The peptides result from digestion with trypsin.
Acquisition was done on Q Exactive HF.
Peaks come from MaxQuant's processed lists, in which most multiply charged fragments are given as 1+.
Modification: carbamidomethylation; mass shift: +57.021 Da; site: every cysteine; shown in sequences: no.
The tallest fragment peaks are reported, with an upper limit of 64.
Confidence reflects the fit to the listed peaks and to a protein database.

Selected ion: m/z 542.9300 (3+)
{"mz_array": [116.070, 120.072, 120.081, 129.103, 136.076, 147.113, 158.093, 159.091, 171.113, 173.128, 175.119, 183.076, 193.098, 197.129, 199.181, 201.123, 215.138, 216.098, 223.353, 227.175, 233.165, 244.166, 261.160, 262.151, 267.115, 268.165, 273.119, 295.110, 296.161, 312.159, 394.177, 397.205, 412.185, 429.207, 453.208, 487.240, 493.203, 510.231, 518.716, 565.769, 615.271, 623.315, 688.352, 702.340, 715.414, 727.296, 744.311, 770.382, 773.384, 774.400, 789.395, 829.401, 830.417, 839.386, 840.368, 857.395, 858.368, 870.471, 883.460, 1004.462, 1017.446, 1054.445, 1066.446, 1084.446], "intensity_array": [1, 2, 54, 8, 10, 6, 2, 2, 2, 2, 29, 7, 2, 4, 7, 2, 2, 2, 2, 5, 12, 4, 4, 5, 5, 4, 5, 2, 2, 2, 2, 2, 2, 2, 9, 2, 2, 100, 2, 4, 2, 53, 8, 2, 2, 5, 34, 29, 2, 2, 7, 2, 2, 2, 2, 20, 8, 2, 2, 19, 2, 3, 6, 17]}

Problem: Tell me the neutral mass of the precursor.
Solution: 1625.768 Da, obtained as 3 × (m/z − 1.00728).

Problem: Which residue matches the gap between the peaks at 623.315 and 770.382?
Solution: A residue mass of 147.068, that of phenylalanine (F), matches the observed gap of 147.067.

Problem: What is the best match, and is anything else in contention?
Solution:
1. KADNEGELFIGYDR: 99%

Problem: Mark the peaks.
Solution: 120.081 = immonium F | 136.076 = immonium Y | 158.093 = y1-NH3 | 171.113 = int(IG) | 175.119 = y1 | 233.165 = int(LF-CO) | 261.160 = int(LF) | 273.119 = y2-NH3 | 312.159 = y5++ | 412.185 = b4-NH3 | 429.207 = b4 | 453.208 = y3 | 493.203 = y4-NH3 | 510.231 = y4 | 615.271 = b6 | 623.315 = y5 | 727.296 = b7-NH3 | 744.311 = b7 | 770.382 = y6 | 829.401 = a8 | 839.386 = b8-H2O | 840.368 = b8-NH3 | 857.395 = b8 | 883.460 = y7 | 1004.462 = b9